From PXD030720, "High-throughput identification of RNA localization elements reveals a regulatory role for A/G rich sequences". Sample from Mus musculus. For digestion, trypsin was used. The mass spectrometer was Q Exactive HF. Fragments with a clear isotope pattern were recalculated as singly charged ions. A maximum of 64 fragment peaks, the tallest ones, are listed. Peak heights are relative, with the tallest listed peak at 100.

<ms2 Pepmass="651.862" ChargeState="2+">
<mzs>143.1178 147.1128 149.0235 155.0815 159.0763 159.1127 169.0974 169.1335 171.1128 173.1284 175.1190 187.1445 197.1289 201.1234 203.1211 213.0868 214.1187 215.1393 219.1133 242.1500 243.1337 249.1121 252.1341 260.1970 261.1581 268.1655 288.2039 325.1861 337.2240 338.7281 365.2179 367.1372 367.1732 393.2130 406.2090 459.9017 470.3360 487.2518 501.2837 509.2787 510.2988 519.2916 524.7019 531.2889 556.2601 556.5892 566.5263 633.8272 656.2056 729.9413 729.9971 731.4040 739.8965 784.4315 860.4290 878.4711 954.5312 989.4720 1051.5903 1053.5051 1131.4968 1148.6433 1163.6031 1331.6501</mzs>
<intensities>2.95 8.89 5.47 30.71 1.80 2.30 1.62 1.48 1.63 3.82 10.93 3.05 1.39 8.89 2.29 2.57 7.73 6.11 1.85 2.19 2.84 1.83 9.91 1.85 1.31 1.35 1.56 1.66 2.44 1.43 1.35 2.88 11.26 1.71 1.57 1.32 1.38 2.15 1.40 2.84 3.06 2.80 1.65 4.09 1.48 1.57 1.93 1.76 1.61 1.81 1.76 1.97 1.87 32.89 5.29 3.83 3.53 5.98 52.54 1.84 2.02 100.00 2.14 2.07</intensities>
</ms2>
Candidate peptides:
#1 GPPPGIPENGLVR (high, 99%)
Modified residues: none | Molecular formula: C58H95N17O17 | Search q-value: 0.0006 | Protein match: Protein FAM193B (Fam193b, Q3U2K0) | Organism: Mus musculus | Precursor neutral mass: 1301.709 Da | Residues the ladder does not order: G1-P2, P7-V12
Assignments:
143.12 → internal GI-CO
155.08 → b2
171.11 → internal GI
175.12 → y1
252.13 → b3
268.17 → internal PGI
365.22 → internal PPGI
406.21 → b5
501.28 → b6-H2O
519.29 → b6
784.43 → y7
954.53 → y9
1051.59 → y10
1148.64 → y11